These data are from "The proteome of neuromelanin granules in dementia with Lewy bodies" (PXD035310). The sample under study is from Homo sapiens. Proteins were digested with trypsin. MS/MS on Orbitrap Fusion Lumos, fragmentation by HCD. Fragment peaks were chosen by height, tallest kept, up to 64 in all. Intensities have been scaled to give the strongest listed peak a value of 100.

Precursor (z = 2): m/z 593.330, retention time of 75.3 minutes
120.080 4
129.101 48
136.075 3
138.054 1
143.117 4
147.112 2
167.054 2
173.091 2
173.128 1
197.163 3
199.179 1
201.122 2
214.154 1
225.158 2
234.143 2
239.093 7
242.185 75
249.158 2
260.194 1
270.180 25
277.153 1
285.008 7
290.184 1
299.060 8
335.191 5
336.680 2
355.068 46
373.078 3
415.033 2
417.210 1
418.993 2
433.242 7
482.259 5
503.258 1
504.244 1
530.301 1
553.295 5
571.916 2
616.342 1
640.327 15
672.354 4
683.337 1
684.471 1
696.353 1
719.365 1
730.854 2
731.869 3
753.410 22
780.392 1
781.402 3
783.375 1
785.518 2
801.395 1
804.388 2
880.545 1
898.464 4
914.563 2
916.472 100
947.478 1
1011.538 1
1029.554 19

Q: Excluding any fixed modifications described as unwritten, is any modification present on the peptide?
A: Yes. Reportable: carbamidomethylation on the N-terminus.

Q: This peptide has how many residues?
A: Residues: 10.

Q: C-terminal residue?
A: Lysine, i.e. K.

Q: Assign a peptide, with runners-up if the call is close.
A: (+57.02)-VLYLSAFTSK 85% / something unlisted 15%

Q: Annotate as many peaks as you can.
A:
916.472  y8
242.185  a2
129.101  a1
270.180  b2
753.410  y7
1029.554  y9
640.327  y6
433.242  b3
335.191  y3
482.259  y4
553.295  y5
120.080  Imm-F
898.464  y8-H2O
136.075  Imm-Y
201.122  int LS
147.112  y1
234.143  y2
277.153  y5²⁺
173.128  int LS-CO
1011.538  y9-H2O